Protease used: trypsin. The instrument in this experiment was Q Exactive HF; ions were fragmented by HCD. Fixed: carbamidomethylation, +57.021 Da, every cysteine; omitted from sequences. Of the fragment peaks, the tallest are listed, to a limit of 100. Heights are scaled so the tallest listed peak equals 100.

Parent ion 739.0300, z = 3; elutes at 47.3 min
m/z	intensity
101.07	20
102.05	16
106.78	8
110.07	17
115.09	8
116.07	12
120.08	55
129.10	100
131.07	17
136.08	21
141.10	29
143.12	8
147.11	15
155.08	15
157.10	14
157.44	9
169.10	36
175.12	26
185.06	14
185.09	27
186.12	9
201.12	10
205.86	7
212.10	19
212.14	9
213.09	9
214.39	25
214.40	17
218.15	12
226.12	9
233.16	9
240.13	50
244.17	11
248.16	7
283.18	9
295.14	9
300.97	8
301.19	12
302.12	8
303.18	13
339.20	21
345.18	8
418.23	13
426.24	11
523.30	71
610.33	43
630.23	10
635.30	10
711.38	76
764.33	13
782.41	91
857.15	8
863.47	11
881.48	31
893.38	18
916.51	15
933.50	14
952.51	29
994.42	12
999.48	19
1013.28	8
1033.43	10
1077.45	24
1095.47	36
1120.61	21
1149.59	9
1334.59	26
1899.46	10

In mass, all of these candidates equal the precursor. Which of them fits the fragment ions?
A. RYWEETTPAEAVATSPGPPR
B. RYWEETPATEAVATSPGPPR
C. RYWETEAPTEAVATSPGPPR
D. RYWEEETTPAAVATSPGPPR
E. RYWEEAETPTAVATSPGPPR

The answer is D. The counts of b and y ions that match are 11 for A, 11 for B, 10 for C, 15 for D and 11 for E.

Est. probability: 99%
Marked peaks:
  175.12 y1
  426.24 y4
  523.30 y5
  610.33 y6
  711.38 y7
  782.41 y8
  881.48 y9
  952.51 y10
  1120.61 y12
  635.30 b4
  764.33 b5
  893.38 b6
  994.42 b7
  1095.47 b8
  1334.59 b11
  863.47 y9-H2O
  1077.45 b8-H2O
  141.10 PA-CO internal
  155.08 PG internal
  157.10 SP-CO internal
  169.10 PA internal
  185.09 SP internal
  240.13 PAA internal
  339.20 PAAV internal
  102.05 imm(E)
  136.08 imm(Y)